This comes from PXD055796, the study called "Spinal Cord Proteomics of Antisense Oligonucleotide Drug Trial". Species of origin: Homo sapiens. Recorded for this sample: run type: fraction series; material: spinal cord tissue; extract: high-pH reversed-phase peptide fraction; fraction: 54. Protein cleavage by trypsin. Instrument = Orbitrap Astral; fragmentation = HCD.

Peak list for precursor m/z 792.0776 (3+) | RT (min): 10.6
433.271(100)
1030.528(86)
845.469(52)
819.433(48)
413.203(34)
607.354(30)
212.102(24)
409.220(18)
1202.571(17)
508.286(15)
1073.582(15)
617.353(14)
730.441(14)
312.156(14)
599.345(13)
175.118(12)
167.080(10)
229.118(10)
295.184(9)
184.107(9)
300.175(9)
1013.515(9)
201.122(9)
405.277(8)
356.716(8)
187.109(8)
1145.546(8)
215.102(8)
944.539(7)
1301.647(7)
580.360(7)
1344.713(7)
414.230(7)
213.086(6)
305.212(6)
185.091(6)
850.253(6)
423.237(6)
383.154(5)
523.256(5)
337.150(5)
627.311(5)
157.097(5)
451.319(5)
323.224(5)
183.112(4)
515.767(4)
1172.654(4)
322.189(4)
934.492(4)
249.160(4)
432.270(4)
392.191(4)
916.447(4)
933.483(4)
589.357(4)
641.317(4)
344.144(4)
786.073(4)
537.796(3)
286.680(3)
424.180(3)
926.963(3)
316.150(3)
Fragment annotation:
m/z 175.118: y1 +R
m/z 322.189: y2 +F
m/z 409.220: y3 +S
m/z 508.286: y4 +V
m/z 607.354: y5 +V
m/z 819.433: y7 +PD
m/z 933.483: y8 +N
m/z 1030.528: y9 +P
m/z 515.767: y9^2+
m/z 1145.546: y10 +D
m/z 1202.571: y11 +G
m/z 1301.647: y12 +V
m/z 433.271: b1 +(tmtpro)-Q
m/z 617.353: b3 +PS
m/z 730.441: b4 +L
m/z 845.469: b5 +D
m/z 944.539: b6 +V
m/z 1073.582: b7 +E
m/z 1172.654: b8 +V
m/z 1344.713: b10 +GD
m/z 392.191: y3-NH3
m/z 916.447: y8-NH3
m/z 1013.515: y9-NH3
m/z 599.345: b3-H2O
m/z 405.277: a1
m/z 589.357: a3
m/z 786.073: parent-H2O^3+
m/z 157.097: int(VG)
m/z 167.080: int(PS-H2O)
m/z 183.112: int(SL-H2O)
m/z 184.107: int(PN-CO)
m/z 185.091: int(PS)
m/z 187.109: int(VS)
m/z 201.122: int(SL)
m/z 212.102: int(PN)
m/z 213.086: int(DP)
m/z 215.102: int(DV)
m/z 229.118: int(LD)
m/z 312.156: int(PDV)
m/z 316.150: int(SLD)
m/z 344.144: int(DVE)
m/z 413.203: int(PSLD)
m/z 424.180: int(DPNP)
m/z 641.317: int(PSLDVE)
m/z 305.212: intact tag
m/z 934.492: y8 M+1
Interpretation: (tmtpro)-QPSLDVEVGDPNPDVVSFR
Certainty: 0.99
Modifications: a TMTpro tag on the N-terminus; Precursor error: -1.1 ppm; Bond coverage: 16 of 18; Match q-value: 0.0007; Precursor neutral mass: 2373.211 Da; Order not shown by the fragments: P2-S3, P13-D14